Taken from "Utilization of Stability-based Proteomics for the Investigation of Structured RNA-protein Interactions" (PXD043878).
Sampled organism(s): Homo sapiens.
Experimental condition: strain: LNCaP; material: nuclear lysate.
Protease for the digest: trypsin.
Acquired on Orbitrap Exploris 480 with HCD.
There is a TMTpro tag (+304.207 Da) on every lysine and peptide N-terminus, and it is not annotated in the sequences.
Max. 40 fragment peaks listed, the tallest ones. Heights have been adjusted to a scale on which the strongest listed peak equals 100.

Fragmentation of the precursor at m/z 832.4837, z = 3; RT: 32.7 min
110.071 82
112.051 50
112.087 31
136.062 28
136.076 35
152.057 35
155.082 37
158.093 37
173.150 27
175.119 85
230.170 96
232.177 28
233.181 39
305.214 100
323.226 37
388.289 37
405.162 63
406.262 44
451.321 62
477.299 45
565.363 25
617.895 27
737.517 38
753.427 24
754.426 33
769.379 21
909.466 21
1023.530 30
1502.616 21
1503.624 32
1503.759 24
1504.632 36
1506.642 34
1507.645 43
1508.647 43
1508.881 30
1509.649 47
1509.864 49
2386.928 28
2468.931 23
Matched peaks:
* 451.321 = y1+
* 737.517 = b1+
* 617.895 = b6++
* 110.071 = imm(H)
* 305.214 = intact tag
Peptide: KPMVLGHEASGTVEK
Match confidence: 60%
Observed mass: 2494.429 Da